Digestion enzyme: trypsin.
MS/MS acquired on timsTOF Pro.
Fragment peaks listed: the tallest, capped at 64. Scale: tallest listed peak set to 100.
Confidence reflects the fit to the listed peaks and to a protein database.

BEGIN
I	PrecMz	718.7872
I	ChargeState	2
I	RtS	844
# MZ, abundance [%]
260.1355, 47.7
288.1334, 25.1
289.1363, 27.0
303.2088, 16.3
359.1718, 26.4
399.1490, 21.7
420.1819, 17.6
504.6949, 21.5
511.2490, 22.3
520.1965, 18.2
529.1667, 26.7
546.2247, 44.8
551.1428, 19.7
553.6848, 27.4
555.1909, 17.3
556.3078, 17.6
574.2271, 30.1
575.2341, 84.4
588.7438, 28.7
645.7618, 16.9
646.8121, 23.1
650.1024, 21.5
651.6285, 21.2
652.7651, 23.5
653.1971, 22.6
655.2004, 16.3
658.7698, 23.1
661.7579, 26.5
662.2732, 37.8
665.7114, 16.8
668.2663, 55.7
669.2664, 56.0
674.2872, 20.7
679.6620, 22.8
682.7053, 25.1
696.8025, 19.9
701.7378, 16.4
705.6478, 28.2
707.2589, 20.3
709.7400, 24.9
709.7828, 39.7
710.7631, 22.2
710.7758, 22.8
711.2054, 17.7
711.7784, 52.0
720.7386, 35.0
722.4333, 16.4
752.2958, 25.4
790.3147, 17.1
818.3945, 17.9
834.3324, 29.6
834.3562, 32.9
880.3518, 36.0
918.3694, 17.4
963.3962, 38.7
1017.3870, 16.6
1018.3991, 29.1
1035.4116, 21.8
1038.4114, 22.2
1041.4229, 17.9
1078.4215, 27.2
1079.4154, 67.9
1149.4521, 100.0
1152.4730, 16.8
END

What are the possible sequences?
TWADEC[+57.0215]KFEHN (confident, 99%)

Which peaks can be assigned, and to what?
1149.45: y9, 575.23: y9 2+, 668.27: y10 2+, 260.14: a2, 546.22: y4, 709.78: parent-H2O 2+, 963.40: y7, 834.36: y6, 1078.42: y8, 359.17: b3, 288.13: b2, 652.77: b10 2+

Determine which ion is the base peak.
m/z 1149.4521: y9, the last 9 residues (ADECKFEHN), charge 1+.

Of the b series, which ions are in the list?
b2, b3 and b10.

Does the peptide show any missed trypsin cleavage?
1 missed: after K7.

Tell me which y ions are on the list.
y4, y6, y7, y8, y9 and y10.